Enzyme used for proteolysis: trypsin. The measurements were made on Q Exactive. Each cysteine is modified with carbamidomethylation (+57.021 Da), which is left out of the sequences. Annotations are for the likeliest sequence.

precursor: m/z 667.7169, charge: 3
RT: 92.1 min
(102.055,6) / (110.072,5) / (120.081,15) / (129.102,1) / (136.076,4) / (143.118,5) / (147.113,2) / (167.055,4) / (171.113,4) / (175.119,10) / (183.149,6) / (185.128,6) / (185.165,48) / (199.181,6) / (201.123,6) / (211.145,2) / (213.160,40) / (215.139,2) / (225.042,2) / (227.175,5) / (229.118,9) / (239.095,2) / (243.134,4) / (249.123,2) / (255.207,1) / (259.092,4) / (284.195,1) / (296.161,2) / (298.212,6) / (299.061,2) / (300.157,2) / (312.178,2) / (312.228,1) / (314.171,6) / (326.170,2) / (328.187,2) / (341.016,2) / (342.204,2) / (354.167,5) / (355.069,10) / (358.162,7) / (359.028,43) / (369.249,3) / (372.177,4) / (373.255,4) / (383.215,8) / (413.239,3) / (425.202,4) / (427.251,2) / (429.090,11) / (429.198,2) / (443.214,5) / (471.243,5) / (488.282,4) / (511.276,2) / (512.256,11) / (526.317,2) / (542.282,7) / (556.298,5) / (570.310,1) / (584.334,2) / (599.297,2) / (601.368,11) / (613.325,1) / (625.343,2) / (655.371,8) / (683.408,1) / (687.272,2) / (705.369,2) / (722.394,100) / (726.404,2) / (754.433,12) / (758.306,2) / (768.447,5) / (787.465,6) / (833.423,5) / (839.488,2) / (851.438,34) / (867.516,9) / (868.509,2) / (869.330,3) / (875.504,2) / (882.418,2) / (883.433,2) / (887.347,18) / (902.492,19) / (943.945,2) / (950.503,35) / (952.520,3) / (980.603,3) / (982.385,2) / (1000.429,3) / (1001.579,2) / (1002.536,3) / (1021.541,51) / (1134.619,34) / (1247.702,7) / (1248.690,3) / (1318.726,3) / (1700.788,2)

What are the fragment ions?
102.055 immonium E; 110.072 immonium H; 143.118 int. AV-CO; 171.113 int. AV; 175.119 y(1); 183.149 int. PI-CO; 185.128 int. LA; 185.165 a(2); 199.181 int. IL-CO; 201.123 int. VE-CO; 211.145 int. PI; 213.160 b(2); 215.139 int. EL-CO; 227.175 int. IL; 229.118 int. VE; 243.134 int. EL; 259.092 int. EE; 284.195 int. LAV; 296.161 int. ELA-H2O; 298.212 int. LAI; 300.157 int. AVE; 312.178 y(2); 312.228 b(3); 314.171 int. ELA; 326.170 int. VEP; 342.204 int. LVE; 354.167 int. EEL-H2O; 358.162 int. VEE; 369.249 int. AILA; 372.177 int. EEL; 383.215 y(3); 413.239 int. LAVE; 443.214 int. EELA; 471.243 int. LVEE; 511.276 y(9)^2; 512.256 y(4); 570.310 b(5); 625.343 y(5); 705.369 y(6)-NH3; 722.394 y(6); 754.433 b(7); 833.423 y(7)-H2O; 851.438 y(7); 867.516 b(8); 950.503 y(8); 980.603 b(9); 1021.541 y(9); 1134.619 y(10); 1247.702 y(11)

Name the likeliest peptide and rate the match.
VLVEELAILAVEPIEAHR [0.99]

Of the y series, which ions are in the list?
y1, y2, y3, y4, y5, y6, y7, y8, y9, y10 and y11.

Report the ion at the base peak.
The peak at m/z 722.394 is the ion y(6), which here means the last 6 residues (PIEAHR), charge 1+.